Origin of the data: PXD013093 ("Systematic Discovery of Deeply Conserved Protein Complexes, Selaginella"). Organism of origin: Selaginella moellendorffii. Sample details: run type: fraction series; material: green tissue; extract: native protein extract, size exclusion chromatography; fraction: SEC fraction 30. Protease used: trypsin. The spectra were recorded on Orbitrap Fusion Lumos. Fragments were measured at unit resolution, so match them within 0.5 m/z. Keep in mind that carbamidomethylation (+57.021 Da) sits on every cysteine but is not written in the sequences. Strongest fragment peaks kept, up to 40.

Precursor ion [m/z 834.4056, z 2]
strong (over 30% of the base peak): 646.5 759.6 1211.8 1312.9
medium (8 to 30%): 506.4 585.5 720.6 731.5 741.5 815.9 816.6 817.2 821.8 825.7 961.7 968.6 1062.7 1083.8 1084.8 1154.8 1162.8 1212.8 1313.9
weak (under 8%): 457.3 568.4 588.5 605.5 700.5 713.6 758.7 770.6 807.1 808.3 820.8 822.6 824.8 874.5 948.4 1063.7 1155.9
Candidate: GANITGADFTDVLW[+31.9898]R - strong, 85% or anything else - very weak, 15%
Monoisotopic mass: 1666.7951 Da
Precursor mass error: +0.9 ppm
Matched intensity: 53%
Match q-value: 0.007
Fragment matches: 506.4 y(3) | 568.4 b(7)-NH3 | 585.5 b(7) | 588.5 y(4)-NH3 | 605.5 y(4) | 700.5 b(8) | 713.6 y(12)(2+) | 720.6 y(5) | 770.6 y(13)(2+) | 821.8 y(6) | 822.6 y(6) 13C | 825.7 p-H2O(2+) | 968.6 y(7) | 1063.7 b(11) | 1083.8 y(8) | 1084.8 y(8) 13C | 1154.8 y(9) | 1155.9 y(9) 13C | 1162.8 b(12) | 1211.8 y(10) | 1212.8 y(10) 13C | 1312.9 y(11) | 1313.9 y(11) 13C